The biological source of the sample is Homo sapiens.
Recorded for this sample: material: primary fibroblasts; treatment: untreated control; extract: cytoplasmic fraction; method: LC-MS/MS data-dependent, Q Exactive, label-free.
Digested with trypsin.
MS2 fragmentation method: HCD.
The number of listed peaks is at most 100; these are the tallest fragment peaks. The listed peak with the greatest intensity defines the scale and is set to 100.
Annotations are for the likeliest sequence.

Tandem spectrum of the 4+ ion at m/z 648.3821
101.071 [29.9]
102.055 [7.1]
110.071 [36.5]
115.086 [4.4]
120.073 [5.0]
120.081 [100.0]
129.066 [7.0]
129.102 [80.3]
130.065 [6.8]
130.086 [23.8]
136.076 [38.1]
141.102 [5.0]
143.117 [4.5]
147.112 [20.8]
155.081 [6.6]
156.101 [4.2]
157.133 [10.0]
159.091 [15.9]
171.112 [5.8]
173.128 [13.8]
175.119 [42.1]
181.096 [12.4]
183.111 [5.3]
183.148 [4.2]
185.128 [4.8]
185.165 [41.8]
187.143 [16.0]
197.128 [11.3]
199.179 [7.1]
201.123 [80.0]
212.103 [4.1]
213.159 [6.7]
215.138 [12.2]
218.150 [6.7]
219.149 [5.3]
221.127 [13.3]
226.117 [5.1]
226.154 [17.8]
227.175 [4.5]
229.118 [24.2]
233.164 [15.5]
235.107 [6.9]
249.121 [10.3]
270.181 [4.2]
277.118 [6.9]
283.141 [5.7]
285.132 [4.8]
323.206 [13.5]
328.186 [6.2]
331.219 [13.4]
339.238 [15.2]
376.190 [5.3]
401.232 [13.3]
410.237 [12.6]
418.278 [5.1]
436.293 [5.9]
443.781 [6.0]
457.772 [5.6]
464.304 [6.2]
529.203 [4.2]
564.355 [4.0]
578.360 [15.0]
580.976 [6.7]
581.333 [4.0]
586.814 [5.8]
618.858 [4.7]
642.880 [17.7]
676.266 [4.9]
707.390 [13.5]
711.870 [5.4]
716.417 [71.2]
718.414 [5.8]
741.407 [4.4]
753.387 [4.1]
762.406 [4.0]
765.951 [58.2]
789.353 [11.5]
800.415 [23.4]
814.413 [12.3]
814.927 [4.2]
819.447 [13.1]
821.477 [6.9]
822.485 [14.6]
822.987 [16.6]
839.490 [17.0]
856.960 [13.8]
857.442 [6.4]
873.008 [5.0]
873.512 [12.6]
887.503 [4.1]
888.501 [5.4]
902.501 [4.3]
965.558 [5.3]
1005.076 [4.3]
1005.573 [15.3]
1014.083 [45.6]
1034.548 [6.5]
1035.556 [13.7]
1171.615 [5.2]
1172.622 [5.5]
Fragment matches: y1 (175.119) | y2 (331.219) | y7++ (464.304) | y9++ (578.360) | y10++ (642.880) | y11++ (716.417) | y12++ (765.951) | y13++ (822.485) | y14++ (873.008) | y17++ (965.558) | y18++ (1014.083) | y22+++ (821.477) | b2 (129.066) | b3 (226.117) | b6 (564.355) | b8 (718.414) | y18-H2O++ (1005.076) | y18-NH3++ (1005.573) | a2 (101.071) | internal-PGG (212.103) | internal-PGGA (283.141) | internal-PPK (323.206) | internal-PKI (339.238) | internal-PPKI (436.293) | immonium E (102.055) | immonium F (120.081) | y13++ M+1 (822.987)
Possible identities:
1. GAPPKIPGGATLVFEVELLKIERR	confident, 99%
Elemental formula: C119H200N32O32
Precursor error: -0.5 ppm
Intensity explained: 38%
Cleavages seen: 14 of 23
Species: Homo sapiens
Residues the ladder does not order: G1-A2, P4-I6, G9-A10, V16-E17, L18-E22